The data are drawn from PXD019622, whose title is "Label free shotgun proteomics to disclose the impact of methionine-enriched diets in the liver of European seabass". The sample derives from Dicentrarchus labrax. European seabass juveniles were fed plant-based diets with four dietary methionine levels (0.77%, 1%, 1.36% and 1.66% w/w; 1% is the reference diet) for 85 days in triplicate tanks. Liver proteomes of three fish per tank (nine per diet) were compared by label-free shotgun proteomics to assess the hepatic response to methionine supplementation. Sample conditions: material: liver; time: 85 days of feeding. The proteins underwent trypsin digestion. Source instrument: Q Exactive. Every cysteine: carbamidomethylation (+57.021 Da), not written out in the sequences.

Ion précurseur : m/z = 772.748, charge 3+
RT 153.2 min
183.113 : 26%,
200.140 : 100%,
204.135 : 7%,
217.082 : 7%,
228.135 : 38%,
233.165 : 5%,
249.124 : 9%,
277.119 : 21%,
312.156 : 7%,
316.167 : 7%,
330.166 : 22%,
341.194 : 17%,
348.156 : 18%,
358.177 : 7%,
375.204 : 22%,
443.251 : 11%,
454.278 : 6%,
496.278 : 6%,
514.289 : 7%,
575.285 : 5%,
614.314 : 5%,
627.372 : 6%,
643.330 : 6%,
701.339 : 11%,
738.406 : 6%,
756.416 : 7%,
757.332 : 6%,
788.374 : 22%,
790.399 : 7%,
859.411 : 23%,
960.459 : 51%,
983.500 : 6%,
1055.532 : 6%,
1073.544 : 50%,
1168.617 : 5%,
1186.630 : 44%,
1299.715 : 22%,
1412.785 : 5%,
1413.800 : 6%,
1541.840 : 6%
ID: NLFEALSELIILTASSCLHGK
Est. probability: 0.99
PTMs: only the fixed ones
Chemical formula: C103H170N26O32S
Matched intensity: 85%
Cleavages seen: 16 of 20
Matched peaks: [(200.140, "a2+"), (204.135, "y2+"), (217.082, "internal SE"), (228.135, "b2+"), (249.124, "internal FE-CO"), (277.119, "internal FE"), (312.156, "internal LSE-H2O"), (330.166, "internal LSE"), (341.194, "y3+"), (348.156, "internal FEA"), (358.177, "b3-NH3+"), (375.204, "b3+"), (443.251, "internal LSEL"), (454.278, "y4+"), (575.285, "b5+"), (614.314, "y5+"), (701.339, "y6+"), (788.374, "y7+"), (859.411, "y8+"), (960.459, "y9+"), (1055.532, "y10-H2O+"), (1073.544, "y10+"), (1168.617, "y11-H2O+"), (1186.630, "y11+"), (1299.715, "y12+"), (1412.785, "y13+"), (1413.800, "y13+ isotope"), (1541.840, "y14+")]